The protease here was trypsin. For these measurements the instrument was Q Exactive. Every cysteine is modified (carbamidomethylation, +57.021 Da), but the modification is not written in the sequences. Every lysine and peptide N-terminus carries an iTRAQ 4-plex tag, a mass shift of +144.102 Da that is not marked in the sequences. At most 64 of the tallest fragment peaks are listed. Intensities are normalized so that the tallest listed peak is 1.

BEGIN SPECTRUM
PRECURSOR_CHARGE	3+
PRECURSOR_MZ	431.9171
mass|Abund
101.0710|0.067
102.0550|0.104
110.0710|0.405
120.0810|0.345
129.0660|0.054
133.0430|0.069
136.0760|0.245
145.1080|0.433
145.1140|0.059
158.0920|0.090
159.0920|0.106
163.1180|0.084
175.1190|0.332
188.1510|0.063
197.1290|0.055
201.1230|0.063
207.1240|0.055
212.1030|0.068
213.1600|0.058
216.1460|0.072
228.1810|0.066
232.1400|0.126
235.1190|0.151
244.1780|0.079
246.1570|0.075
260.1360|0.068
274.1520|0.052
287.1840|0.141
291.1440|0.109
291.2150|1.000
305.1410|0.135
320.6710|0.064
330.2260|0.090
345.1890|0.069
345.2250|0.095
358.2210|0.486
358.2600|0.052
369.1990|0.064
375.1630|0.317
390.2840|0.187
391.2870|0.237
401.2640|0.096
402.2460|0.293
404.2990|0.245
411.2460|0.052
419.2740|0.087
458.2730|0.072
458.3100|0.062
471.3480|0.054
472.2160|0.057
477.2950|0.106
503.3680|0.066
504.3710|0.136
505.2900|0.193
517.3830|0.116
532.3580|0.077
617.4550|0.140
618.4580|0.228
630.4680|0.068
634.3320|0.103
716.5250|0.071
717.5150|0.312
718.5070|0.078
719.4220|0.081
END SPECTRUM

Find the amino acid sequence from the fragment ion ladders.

The precursor ion at m/z 431.9171 carries charge 3+, so its neutral mass is 1292.729 Da.

y ions read from the C-terminal end; the starting point is water plus a proton (19.018):
y1 291.2150: +272.1972 = K(+144.10)
y2 419.2740: +128.0590 = Q
y3 532.3580: +113.0840 = L/I
Remainder from the last y ion to MH+: 761.38 = a gap (residues unknown)

The b series is read from the N-terminus and starts from a proton (1.007):
b1 216.1460: +215.1387 = A with the terminal +144.10
b2 287.1840: +71.0380 = A
b3 358.2210: +71.0370 = A
b4 505.2900: +147.0690 = F
b5 634.3320: +129.0420 = E

b 634.3320 plus y 532.3580 differs from the neutral mass plus two protons by 128.05 = Q

The spectrum is assigned to AAAFEQLQK, calculated mass 1292.733 Da. The mass differences alone cannot distinguish L from I.

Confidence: 99%
Assigned peaks:
  101.0710 imm(Q)
  102.0550 imm(E)
  120.0810 imm(F)
  145.1080 cleaved tag
  188.1510 a(1)
  216.1460 b(1)
  287.1840 b(2)
  291.2150 y(1)
  330.2260 a(3)
  358.2210 b(3)
  401.2640 y(2)-H2O
  402.2460 y(2)-NH3
  419.2740 y(2)
  477.2950 a(4)
  505.2900 b(4)
  532.3580 y(3)
  634.3320 b(5)